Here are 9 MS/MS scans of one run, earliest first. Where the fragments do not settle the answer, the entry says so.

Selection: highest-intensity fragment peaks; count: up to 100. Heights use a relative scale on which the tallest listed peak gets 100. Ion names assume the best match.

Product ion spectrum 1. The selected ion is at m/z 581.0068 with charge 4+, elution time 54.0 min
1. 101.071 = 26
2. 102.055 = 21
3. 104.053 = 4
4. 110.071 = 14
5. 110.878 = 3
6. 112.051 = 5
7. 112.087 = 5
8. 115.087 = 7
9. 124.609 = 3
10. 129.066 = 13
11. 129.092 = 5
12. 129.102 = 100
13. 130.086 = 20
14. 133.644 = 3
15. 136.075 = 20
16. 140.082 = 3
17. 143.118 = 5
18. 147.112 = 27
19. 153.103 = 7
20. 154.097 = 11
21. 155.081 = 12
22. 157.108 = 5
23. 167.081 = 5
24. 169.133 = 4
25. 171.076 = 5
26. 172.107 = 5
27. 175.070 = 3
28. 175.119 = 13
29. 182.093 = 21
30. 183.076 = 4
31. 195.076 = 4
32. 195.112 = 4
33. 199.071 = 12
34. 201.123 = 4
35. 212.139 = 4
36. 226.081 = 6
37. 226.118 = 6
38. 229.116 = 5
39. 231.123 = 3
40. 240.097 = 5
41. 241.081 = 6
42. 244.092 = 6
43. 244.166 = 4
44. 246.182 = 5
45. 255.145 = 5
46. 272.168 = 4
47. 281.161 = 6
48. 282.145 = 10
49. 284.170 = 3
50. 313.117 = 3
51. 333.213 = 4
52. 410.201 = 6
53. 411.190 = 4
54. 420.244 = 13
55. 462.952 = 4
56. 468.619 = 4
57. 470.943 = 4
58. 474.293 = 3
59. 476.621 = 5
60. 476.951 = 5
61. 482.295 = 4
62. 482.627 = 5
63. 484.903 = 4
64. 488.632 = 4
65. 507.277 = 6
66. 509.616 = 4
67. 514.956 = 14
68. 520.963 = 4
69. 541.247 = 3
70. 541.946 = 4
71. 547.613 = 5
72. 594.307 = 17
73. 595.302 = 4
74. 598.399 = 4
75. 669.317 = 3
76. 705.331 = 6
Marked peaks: a1 (101.071), imm. E (102.055), imm. M (104.053), y1-H2O (129.102), y1-NH3 (130.086), y1 (147.112), a2 (172.107), b2-H2O (182.093), b2-NH3 (183.076), y2 (246.182), b3-H2O (281.161), b3-NH3 (282.145), y3 (333.213), b4-H2O (410.201), b4-NH3 (411.190), y4 (420.244), y5 (507.277), b5-H2O (541.247), y6 (594.307), y7-NH3 (705.331)
Proposed sequence: QAVEMKNDKS(ph)EEEQSSSSVK as its M+1 isotope (confidence 85%)
Elemental formula: C89H151N26O42PS
Theoretical neutral mass: 2318.9938 Da
Backbone bonds with an ion: 6 of 19
Order not fixed by the main ion series: Q1-Q14

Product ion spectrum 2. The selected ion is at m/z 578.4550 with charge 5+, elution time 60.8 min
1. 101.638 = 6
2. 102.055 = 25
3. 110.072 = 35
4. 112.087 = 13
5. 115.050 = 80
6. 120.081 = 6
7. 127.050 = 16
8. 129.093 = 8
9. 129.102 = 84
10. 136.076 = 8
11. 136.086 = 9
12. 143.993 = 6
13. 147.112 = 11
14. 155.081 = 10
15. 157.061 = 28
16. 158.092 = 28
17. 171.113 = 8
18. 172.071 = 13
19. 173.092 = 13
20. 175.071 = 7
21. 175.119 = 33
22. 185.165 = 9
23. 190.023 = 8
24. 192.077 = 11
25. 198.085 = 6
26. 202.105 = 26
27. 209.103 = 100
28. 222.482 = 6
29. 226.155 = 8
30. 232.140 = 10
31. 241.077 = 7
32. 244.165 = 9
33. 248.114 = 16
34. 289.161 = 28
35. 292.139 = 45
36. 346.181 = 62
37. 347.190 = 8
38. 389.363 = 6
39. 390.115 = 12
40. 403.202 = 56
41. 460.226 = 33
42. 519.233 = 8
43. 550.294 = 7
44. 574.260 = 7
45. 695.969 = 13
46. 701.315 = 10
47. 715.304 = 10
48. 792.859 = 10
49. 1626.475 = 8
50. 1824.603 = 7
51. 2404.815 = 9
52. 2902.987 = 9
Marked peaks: imm. H (110.072), imm. R-NH3 (112.087), internal GG (115.050), imm. Y (136.076), internal PG (155.081), y1-NH3 (158.092), internal GI (171.113), internal GGG (172.071), y1 (175.119), y5++ (202.105), b2 (209.103), y2 (232.140), y3 (289.161), b3-H3PO4 (292.139), y4 (346.181), b3 (390.115), y5 (403.202), y6 (460.226), y8 (574.260), b21+++ (695.969)
Proposed sequence: AHT(ph)PTPGIYM(ox)GRPTHSGGGGGGGGGGGGGGGGR as its M+1 isotope (confidence 90%)
Elemental formula: C113H176N43O43PS
Theoretical neutral mass: 2886.2365 Da
Backbone bonds with an ion: 10 of 32
Order not fixed by the main ion series: A1-H2, P4-G21

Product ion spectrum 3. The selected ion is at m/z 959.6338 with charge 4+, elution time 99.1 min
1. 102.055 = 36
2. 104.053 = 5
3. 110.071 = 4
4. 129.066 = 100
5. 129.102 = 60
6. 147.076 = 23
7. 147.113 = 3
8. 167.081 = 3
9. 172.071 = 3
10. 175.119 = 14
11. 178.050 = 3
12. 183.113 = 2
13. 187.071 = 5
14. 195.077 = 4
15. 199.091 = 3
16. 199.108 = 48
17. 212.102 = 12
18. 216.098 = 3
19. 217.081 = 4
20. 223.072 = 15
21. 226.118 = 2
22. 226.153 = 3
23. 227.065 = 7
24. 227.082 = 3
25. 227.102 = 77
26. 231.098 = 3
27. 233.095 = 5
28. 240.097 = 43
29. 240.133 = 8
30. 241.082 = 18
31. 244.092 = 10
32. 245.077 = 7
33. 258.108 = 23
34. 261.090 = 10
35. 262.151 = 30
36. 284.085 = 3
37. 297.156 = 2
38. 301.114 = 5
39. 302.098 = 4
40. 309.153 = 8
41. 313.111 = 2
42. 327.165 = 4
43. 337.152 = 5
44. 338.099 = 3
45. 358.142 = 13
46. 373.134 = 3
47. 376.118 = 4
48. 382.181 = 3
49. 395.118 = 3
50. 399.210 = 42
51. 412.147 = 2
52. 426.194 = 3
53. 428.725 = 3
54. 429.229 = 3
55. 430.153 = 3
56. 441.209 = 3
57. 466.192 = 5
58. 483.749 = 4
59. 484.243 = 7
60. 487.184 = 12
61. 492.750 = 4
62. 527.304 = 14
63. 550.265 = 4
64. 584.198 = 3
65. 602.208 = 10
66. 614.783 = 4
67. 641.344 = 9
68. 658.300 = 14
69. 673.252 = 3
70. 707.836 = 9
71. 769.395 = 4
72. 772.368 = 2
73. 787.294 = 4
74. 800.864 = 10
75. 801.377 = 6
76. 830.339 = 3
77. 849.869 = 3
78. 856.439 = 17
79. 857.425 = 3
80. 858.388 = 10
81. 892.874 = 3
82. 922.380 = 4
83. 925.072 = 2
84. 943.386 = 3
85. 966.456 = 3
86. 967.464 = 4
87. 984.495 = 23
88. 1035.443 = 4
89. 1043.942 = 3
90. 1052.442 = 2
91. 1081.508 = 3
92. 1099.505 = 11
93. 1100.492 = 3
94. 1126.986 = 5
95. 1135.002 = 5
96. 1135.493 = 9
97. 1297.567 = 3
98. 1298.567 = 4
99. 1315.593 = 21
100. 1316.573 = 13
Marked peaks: a1 (102.055), imm. M (104.053), imm. H (110.071), internal NG (172.071), y1 (175.119), internal DA (187.071), internal PE-CO (199.108), internal QS (216.098), internal SE (217.081), internal QP (226.118), internal ED-H2O (227.065), internal PE (227.102), internal EM-CO (233.095), b2-H2O (240.097), b2-NH3 (241.082), internal NE (244.092), internal ED (245.077), b2 (258.108), internal EM (261.090), y2 (262.151), internal DAN (301.114), a3 (327.165), b3-H2O (337.152), internal PEM (358.142), internal NEE (373.134), internal MED (376.118), y3-NH3 (382.181), y3 (399.210), y7++ (428.725), y7++ isotope (429.229), internal EDAN (430.153), b4-H2O (466.192), y8-H2O++ (483.749), y8-NH3++ (484.243), internal PEME (487.184), y8++ (492.750), y4 (527.304), y9++ (550.265), internal PEMED (602.208), y10++ (614.783), y5 (641.344), y11++ (658.300), internal PEMEDA (673.252), y12++ (707.836), y6 (769.395), y13++ (772.368), y14++ (800.864), y7 (856.439), y8-NH3 (967.464), y8 (984.495), y18-NH3++ (1035.443), y18++ (1043.942), y9-H2O (1081.508), y9 (1099.505), y19++ (1100.492), y20-H3PO4++ (1135.002), y11-H2O (1297.567), y11-NH3 (1298.567), y11 (1315.593)
Proposed sequence: EQPEMEDANS(ph)EKS(ph)INEENGEVSEDQSQNKHSR as its M+1 isotope (confidence 90%); EQPEMEDANS(ph)EKS(ph)INEEN(deam)GEVSEDQSQNKHSR (confidence 5%)
Elemental formula: C144H230N46O71P2S
Theoretical neutral mass: 3833.4997 Da
Backbone bonds with an ion: 17 of 31
Order not fixed by the main ion series: E1-Q2, P3-S13, N15-N18

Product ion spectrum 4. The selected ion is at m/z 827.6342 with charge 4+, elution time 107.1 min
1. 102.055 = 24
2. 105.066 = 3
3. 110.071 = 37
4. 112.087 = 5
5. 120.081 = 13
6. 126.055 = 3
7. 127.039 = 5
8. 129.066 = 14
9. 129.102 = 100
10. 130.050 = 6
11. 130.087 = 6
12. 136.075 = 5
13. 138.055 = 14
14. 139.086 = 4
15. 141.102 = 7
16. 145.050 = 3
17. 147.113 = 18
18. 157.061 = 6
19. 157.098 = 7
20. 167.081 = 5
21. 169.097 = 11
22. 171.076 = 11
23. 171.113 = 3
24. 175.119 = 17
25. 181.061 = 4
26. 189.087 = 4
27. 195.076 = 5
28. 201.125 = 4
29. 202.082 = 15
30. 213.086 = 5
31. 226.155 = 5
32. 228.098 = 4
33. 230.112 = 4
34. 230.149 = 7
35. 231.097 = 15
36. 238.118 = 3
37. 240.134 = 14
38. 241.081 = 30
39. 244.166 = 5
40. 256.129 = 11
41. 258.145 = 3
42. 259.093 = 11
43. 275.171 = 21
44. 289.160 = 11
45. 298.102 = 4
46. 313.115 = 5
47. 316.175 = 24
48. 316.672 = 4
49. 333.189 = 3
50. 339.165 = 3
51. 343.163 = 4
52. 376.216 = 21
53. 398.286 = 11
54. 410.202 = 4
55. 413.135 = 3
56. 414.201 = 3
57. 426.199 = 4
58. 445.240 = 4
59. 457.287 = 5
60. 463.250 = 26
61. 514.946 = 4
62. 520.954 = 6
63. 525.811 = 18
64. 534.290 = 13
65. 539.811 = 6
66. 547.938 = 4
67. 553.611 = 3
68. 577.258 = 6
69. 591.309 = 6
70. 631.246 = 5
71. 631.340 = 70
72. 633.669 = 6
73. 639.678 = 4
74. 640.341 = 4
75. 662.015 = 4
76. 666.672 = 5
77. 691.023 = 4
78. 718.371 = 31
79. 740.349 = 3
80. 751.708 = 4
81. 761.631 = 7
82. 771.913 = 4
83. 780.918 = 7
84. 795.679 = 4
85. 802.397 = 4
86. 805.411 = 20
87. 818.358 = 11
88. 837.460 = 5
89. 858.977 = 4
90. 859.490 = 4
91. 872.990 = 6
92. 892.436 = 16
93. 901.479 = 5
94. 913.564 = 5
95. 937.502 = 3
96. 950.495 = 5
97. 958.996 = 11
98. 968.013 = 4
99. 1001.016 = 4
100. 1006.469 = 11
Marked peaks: imm. H (110.071), imm. R-NH3 (112.087), imm. F (120.081), y1-H2O (129.102), y1-NH3 (130.087), y1 (147.113), y2-NH3 (201.125), internal TGA (230.112), internal SPA-H2O (238.118), internal SPA (256.129), y3-NH3 (258.145), y3 (275.171), y7++ (316.175), internal SSPA (343.163), y4 (376.216), b3 (398.286), internal PASTG (414.201), y5-H2O (445.240), y5 (463.250), y6 (534.290), b9++ (539.811), y7 (631.340), y8 (718.371), y9 (805.411), y10 (892.436), b18-H3PO4++ (968.013), y11 (1006.469)
Proposed sequence: LKRPTPTFHSSRTS(ph)LAGDTS(ph)NSSSPASTGAK as its M+1 isotope (confidence 10%); LKRPTPTFHSS(ph)RTS(ph)LAGDTSNSSSPASTGAK as its M+1 isotope (confidence 10%); LKRPTPTFHS(ph)SRTS(ph)LAGDTSNSSSPASTGAK as its M+1 isotope (confidence 10%); LKRPTPTFHSSRT(ph)S(ph)LAGDTSNSSSPASTGAK as its M+1 isotope (confidence 5%)

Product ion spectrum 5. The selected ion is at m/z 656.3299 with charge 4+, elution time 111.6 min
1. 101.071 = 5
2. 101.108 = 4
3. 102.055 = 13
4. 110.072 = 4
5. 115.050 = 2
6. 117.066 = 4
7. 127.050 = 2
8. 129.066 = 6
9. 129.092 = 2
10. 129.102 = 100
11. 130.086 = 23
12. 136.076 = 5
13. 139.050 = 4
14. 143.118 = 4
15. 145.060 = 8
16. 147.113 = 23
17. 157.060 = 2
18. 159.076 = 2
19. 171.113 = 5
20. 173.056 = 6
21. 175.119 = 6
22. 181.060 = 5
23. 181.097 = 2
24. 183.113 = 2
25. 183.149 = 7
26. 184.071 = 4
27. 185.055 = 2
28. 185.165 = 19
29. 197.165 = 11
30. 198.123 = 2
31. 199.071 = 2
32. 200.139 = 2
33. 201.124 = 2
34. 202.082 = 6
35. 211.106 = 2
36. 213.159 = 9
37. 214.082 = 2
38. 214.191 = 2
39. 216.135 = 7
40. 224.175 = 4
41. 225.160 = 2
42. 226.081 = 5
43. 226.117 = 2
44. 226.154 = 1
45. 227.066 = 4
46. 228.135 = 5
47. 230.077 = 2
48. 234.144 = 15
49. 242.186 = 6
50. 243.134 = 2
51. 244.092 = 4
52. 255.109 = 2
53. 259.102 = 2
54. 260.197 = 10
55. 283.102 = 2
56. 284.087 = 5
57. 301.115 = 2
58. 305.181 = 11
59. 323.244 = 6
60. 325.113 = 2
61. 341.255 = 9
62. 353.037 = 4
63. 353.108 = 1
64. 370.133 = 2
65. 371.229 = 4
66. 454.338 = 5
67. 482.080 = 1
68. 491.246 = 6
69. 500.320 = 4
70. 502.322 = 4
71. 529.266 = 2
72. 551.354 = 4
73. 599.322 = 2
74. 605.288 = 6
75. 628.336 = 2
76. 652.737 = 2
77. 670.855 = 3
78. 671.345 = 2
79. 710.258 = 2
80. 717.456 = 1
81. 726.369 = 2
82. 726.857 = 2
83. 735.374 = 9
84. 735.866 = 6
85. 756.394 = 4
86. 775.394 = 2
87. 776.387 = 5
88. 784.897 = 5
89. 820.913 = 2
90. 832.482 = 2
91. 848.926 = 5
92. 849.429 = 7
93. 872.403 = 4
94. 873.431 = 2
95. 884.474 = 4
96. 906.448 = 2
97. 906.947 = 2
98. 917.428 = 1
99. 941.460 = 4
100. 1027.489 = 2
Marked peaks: a1 (101.108), imm. E (102.055), y1-H2O (129.102), y1-NH3 (130.086), y1 (147.113), a2 (214.191), y2-H2O (216.135), b2-H2O (224.175), b2-NH3 (225.160), internal GAV (228.135), y2 (234.144), b2 (242.186), internal NSG (259.102), internal NGE-H2O (283.102), internal NGE (301.115), y3 (305.181), b3-H2O (323.244), b3 (341.255), b4 (454.338), y5 (491.246), b5-NH3 (551.354), y6 (605.288), y13-H3PO4++ (670.855), y14-H3PO4++ (735.374), y8 (775.394), y15-H3PO4++ (784.897), y17-H3PO4++ (848.926), y17-H3PO4++ isotope (849.429), y10-H3PO4 (941.460)
Proposed sequence: KLVINSGNGAVEDRKPS(ph)GLNGEASK as its M+2 isotope (confidence 75%); KLVINS(ph)GN(deam)GAVEDRKPSGLNGEASK as its M+1 isotope (confidence 10%)

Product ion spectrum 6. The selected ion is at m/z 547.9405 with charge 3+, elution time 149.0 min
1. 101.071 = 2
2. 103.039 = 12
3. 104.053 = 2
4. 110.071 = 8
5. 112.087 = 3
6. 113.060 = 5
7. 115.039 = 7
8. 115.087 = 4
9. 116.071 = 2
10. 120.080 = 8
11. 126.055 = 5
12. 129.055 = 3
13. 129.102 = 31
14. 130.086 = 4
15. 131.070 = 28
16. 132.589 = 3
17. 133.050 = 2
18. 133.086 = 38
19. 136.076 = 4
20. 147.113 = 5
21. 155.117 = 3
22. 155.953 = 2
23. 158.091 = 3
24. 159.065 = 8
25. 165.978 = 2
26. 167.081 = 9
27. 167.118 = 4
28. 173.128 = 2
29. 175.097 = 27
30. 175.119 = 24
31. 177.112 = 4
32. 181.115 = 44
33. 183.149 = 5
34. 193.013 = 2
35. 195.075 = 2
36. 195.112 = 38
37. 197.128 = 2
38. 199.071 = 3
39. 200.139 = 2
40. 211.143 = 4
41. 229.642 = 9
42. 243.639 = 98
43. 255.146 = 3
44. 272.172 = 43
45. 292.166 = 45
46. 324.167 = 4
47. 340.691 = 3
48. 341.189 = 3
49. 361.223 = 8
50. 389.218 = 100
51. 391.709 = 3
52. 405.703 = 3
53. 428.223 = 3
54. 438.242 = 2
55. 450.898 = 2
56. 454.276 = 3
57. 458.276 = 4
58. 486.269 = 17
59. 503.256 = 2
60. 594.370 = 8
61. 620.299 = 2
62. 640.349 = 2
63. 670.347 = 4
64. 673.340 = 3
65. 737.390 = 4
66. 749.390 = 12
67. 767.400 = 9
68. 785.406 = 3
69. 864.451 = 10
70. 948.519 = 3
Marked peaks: imm. R-NH3 (112.087), y1-NH3 (158.091), a2 (167.118), y1 (175.119), b2 (195.112), y2-NH3 (255.146), y2 (272.172), b3 (292.166), a4 (361.223), b4 (389.218), y4-H3PO4 (428.223), a5 (458.276), b5 (486.269), y6-H3PO4 (670.347), y7-H3PO4 (767.400), y8-H3PO4 (864.451)
Proposed sequence: PPPPPPPPPLESS(ph)PR (confidence 75%); PPPPPPPPPLES(ph)SPR (confidence 20%)

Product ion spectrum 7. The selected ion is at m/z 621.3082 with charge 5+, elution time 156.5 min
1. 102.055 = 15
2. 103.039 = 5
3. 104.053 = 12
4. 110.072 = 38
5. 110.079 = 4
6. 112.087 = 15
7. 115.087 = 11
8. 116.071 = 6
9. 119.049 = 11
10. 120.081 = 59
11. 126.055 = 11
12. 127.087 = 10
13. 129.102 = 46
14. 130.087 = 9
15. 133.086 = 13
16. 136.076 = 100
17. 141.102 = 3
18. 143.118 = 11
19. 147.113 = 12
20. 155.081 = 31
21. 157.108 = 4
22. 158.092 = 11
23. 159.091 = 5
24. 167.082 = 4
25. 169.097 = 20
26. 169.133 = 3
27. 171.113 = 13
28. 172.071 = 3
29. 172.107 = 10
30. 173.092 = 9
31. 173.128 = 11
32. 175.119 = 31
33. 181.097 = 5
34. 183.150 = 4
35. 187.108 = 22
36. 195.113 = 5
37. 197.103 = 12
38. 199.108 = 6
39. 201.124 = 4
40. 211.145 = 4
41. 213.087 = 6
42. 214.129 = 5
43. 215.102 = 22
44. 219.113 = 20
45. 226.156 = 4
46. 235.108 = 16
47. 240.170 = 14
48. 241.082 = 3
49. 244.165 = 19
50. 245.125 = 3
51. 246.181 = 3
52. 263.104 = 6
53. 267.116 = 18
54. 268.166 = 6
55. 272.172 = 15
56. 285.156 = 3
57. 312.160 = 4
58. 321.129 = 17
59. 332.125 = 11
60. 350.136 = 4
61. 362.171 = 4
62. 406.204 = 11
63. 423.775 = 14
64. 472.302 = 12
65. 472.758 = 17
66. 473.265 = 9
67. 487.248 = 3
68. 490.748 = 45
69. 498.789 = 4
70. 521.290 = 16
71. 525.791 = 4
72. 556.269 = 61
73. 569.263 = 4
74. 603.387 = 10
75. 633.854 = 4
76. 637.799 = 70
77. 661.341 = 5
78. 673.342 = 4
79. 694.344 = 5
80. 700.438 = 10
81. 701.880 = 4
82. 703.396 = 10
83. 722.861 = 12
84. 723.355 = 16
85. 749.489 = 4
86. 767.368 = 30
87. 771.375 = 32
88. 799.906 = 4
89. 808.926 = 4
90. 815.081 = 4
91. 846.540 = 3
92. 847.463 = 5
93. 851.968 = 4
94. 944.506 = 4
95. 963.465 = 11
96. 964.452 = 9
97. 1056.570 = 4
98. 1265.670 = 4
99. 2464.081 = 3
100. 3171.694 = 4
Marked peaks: imm. M (104.053), imm. H (110.072), imm. R-NH3 (112.087), imm. F (120.081), internal PG-CO (127.087), imm. Y (136.076), internal GI-CO (143.118), internal PG (155.081), y1-H2O (157.108), y1-NH3 (158.092), internal GI (171.113), internal SI-CO (173.128), y1 (175.119), internal PT-H2O (181.097), a2 (187.108), internal PT (199.108), internal SI (201.124), internal GR (214.129), b2 (215.102), internal FS (235.108), y2-NH3 (245.125), internal DF (263.104), internal PGI (268.166), internal DFS-H2O (332.125), internal DFS (350.136), b3 (362.171), y4 (406.204), y9++ (490.748), y10++ (556.269), y5 (569.263), y11++ (637.799), y12++ (694.344), y13++ (722.861), y7 (767.368), y14++ (771.375), b15-H3PO4++ (808.926), y9-NH3 (963.465)
Proposed sequence: VDFSITKRPHT(ph)PTPGIYMGRPTYGSSR as its M+1 isotope (confidence 40%); VDFS(ph)ITKRPHTPTPGIYMGRPTYGSSR as its M+1 isotope (confidence 25%); VDFSITKRPHTPT(ph)PGIYMGRPTYGSSR as its M+1 isotope (confidence 25%); VDFSIT(ph)KRPHTPTPGIYMGRPTYGSSR as its M+1 isotope (confidence 10%)

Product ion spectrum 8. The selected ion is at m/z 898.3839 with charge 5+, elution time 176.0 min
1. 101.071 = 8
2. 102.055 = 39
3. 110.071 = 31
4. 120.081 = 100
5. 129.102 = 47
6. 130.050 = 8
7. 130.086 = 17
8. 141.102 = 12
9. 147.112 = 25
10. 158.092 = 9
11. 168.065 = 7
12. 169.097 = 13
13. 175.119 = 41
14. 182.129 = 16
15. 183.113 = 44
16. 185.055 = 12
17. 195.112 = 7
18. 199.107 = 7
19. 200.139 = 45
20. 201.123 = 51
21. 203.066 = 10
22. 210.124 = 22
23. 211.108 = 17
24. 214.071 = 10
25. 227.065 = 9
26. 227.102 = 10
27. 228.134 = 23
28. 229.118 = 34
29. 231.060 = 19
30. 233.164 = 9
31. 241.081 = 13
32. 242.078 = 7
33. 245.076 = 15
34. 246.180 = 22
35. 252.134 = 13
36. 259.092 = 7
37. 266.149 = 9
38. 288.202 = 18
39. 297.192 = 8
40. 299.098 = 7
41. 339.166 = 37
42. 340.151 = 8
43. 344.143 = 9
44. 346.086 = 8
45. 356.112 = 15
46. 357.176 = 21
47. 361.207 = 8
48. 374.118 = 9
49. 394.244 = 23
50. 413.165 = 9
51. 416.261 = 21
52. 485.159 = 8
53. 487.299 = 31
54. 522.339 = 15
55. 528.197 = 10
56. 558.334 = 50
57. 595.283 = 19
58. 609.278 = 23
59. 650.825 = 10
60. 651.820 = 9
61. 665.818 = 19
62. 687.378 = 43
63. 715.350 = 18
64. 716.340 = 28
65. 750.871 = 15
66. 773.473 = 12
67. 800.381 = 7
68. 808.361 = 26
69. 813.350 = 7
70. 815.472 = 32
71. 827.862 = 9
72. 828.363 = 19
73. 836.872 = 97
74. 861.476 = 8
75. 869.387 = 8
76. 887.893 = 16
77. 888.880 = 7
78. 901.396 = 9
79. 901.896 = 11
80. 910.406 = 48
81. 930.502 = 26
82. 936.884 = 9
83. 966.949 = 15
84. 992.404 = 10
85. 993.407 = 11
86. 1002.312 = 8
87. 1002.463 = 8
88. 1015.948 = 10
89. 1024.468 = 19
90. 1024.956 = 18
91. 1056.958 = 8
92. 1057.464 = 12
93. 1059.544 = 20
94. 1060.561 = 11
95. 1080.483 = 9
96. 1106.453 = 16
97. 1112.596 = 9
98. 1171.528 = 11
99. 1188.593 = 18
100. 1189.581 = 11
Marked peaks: a1 (101.071), imm. E (102.055), imm. F (120.081), internal PA-CO (141.102), y1-NH3 (158.092), internal PA (169.097), y1 (175.119), internal PP (195.112), internal EP-CO (199.107), a2 (200.139), internal VE-CO (201.123), internal DD-CO (203.066), b2-H2O (210.124), b2-NH3 (211.108), internal ED-H2O (227.065), internal EP (227.102), b2 (228.134), internal VE (229.118), internal DD (231.060), internal EE-H2O (241.081), internal ED (245.076), internal EE (259.092), internal PPA (266.149), y2 (288.202), internal PAK (297.192), b3-H2O (339.166), b3-NH3 (340.151), internal DDI (344.143), internal DDD (346.086), internal EED-H2O (356.112), b3 (357.176), internal EED (374.118), internal PPAK (394.244), internal PAED (413.165), y3 (416.261), y4 (487.299), internal PPAKK (522.339), internal PAEDD (528.197), y5 (558.334), y6 (687.378), y12++ (716.340), y14-H3PO4++ (808.361), y7 (815.472), y15-H3PO4++ (836.872), b8-NH3 (861.476), b16-NH3++ (869.387), y16-H3PO4++ (910.406), y8 (930.502), y17-H3PO4++ (966.949), y17++ (1015.948), y18-H3PO4++ (1024.468), b19++ (1057.464), y9 (1059.544), b20-NH3++ (1106.453), y10 (1188.593)
Proposed sequence: QVEPPAKKPAT(ph)PAEDDEDDDIDLFGS(ph)DNEEEDKEAAQLR as its M+1 isotope (confidence 99%)
Elemental formula: C181H282N48O81P2
Theoretical neutral mass: 4485.8898 Da
Backbone bonds with an ion: 15 of 38
Order not fixed by the main ion series: Q1-V2, P4-D19, D20-D22, L23-D27, N28-E29

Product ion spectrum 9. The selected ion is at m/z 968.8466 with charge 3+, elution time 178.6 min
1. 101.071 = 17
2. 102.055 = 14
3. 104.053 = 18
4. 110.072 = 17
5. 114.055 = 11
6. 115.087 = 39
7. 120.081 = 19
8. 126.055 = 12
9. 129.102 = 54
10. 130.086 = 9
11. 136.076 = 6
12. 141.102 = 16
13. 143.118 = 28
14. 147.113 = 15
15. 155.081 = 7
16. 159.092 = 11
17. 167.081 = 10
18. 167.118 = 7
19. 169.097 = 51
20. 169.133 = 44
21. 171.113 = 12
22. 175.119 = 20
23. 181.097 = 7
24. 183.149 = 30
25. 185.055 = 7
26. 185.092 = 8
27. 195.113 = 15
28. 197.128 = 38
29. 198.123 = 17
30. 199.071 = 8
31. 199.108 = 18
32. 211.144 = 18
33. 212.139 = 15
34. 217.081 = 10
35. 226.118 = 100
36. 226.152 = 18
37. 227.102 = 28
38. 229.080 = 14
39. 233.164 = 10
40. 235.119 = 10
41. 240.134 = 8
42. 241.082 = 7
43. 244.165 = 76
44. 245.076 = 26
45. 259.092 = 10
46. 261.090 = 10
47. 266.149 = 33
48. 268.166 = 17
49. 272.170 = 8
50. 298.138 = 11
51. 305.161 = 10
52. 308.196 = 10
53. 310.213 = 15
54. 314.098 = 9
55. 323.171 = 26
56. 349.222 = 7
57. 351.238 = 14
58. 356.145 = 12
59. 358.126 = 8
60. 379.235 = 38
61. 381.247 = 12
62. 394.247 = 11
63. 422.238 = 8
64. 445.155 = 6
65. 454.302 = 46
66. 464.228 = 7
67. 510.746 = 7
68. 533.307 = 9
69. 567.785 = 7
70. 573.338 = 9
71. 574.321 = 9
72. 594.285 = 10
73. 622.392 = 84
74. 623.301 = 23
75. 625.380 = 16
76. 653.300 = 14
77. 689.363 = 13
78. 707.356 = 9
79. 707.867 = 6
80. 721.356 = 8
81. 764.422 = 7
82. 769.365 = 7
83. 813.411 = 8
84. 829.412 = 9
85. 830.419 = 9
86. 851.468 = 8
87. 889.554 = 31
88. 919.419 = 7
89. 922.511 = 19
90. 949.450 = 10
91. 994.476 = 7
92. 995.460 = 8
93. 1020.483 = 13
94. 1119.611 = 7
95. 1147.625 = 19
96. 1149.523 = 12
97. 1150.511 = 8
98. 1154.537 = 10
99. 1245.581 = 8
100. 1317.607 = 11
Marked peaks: imm. Q (101.071), imm. E (102.055), imm. M (104.053), y1-H2O (129.102), y1-NH3 (130.086), a2 (143.118), y1 (147.113), b2 (171.113), y2-H2O (226.152), y2 (244.165), internal PAP (266.149), internal PAV (268.166), internal PEA (298.138), internal PLP (308.196), internal PVI (310.213), internal PQP (323.171), internal EEP (356.145), internal PAPL (379.235), internal PVIA (381.247), internal PQPV (422.238), y4 (454.302), b9++ (510.746), internal PAVPAP (533.307), y11++ (574.321), y6 (622.392), b11++ (623.301), b6-H3PO4 (625.380), b13++ (721.356), b8-H3PO4 (851.468), y9 (889.554), b9-H3PO4 (922.511), b8 (949.450), b9 (1020.483), y11 (1147.625)
Proposed sequence: AVTKRS(ph)PEAPQPVIAMEEPAVPAPLPK as its M+1 isotope (confidence 85%); AVT(ph)KRSPEAPQPVIAMEEPAVPAPLPK as its M+1 isotope (confidence 10%)
Elemental formula: C127H212N33O40PS
Theoretical neutral mass: 2902.5028 Da
Backbone bonds with an ion: 11 of 26
Order not fixed by the main ion series: A1-V2, T3-E8, P10-Q11, P12-V13, I14-M16, P19-V21, P22-A23, P24-L25

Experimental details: Derived from Homo sapiens. Experimental condition: health: multiple myeloma; strain: MM.1S; extract: phosphopeptide enrichment (Fe3+-IMAC). The peptides result from digestion with trypsin. Instrument: Q Exactive Plus; fragmentation: HCD.